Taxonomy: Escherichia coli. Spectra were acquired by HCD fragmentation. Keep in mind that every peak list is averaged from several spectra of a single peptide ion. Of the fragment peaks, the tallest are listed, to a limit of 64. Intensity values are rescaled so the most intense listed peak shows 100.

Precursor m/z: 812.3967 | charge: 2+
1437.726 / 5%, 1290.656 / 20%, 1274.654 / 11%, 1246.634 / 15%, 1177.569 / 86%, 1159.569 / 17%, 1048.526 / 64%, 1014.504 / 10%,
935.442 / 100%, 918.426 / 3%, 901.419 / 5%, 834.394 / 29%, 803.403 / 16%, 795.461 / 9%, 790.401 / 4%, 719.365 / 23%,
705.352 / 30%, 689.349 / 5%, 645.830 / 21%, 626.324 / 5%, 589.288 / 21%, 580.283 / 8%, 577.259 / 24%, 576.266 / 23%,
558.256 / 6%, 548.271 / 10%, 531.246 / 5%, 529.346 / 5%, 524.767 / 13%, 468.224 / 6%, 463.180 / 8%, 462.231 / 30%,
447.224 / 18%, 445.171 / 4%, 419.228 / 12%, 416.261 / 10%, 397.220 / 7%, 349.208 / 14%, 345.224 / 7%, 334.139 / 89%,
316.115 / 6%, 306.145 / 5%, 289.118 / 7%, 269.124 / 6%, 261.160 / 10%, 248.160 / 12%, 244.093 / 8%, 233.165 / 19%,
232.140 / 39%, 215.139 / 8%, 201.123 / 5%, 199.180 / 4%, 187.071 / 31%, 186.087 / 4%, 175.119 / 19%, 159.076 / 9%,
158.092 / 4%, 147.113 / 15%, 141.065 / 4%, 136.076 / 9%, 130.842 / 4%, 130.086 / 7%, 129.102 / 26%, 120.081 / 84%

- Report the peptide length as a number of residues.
  14 residues long.

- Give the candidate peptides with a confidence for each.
  GEFIEITEKDTEGR
Certainty: secure

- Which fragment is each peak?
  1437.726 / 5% [y_12], 1290.656 / 20% [y_11], 1274.654 / 11% [?], 1246.634 / 15% [?], 1177.569 / 86% [y_10], 1159.569 / 17% [y_10-H2O], 1048.526 / 64% [y_9], 1014.504 / 10% [?],
935.442 / 100% [y_8], 918.426 / 3% [?], 901.419 / 5% [?], 834.394 / 29% [y_7], 803.403 / 16% [?], 795.461 / 9% [?], 790.401 / 4% [b_7], 719.365 / 23% [y_12++],
705.352 / 30% [y_6], 689.349 / 5% [b_6], 645.830 / 21% [y_11++], 626.324 / 5% [?], 589.288 / 21% [y_10++], 580.283 / 8% [y_10-H2O++], 577.259 / 24% [y_5], 576.266 / 23% [b_5],
558.256 / 6% [b_5-H2O], 548.271 / 10% [a_5], 531.246 / 5% [?], 529.346 / 5% [?], 524.767 / 13% [y_9++], 468.224 / 6% [y_8++], 463.180 / 8% [?], 462.231 / 30% [y_4],
447.224 / 18% [b_4], 445.171 / 4% [?], 419.228 / 12% [a_4], 416.261 / 10% [?], 397.220 / 7% [?], 349.208 / 14% [?], 345.224 / 7% [?], 334.139 / 89% [b_3],
316.115 / 6% [?], 306.145 / 5% [a_3], 289.118 / 7% [?], 269.124 / 6% [?], 261.160 / 10% [FI internal], 248.160 / 12% [?], 244.093 / 8% [?], 233.165 / 19% [FI-CO internal],
232.140 / 39% [y_2], 215.139 / 8% [IT internal], 201.123 / 5% [?], 199.180 / 4% [?], 187.071 / 31% [b_2], 186.087 / 4% [?], 175.119 / 19% [y_1], 159.076 / 9% [a_2],
158.092 / 4% [y_1-NH3], 147.113 / 15% [?], 141.065 / 4% [?], 136.076 / 9% [?], 130.842 / 4% [?], 130.086 / 7% [?], 129.102 / 26% [?], 120.081 / 84% [Imm-F]

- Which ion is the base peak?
  m/z 935.442 is identified as y_8, representing the last 8 residues (TEKDTEGR), charge 1+.

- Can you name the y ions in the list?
  y1, y2, y4, y5, y6, y7, y8, y9, y10, y11 and y12.